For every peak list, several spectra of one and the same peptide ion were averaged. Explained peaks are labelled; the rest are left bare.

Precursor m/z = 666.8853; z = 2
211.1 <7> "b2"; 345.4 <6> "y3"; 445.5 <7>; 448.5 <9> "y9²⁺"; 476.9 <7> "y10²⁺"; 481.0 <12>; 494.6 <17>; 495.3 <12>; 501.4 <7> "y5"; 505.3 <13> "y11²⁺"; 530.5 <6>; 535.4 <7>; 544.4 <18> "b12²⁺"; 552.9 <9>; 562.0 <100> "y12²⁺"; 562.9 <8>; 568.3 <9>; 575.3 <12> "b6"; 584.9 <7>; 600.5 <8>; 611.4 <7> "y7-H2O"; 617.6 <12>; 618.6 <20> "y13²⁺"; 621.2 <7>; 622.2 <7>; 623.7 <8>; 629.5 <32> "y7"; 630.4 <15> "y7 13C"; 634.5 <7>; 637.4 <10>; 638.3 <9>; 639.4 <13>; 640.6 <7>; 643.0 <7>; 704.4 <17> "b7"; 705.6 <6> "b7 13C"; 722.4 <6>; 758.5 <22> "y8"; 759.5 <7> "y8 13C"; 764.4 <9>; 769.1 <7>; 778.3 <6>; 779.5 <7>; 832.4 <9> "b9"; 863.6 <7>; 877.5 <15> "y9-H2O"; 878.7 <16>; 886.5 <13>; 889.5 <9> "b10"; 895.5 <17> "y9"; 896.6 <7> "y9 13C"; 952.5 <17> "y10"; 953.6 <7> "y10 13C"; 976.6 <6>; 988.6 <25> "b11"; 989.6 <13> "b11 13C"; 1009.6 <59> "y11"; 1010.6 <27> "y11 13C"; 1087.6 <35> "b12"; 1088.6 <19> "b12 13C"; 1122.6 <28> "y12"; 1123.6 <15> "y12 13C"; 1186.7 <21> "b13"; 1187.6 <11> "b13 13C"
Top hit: PLIGGHEGAGVVVK, confident
Formula: C60H101N17O17 | Calculated mass: 1331.7561 Da | Bond coverage: 12 of 13 | Protein's organism: Schizosaccharomyces pombe

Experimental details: The sample analysed here came from Schizosaccharomyces pombe. Fragmentation used: CID. Fragments were measured at unit resolution, so match them within 0.5 m/z.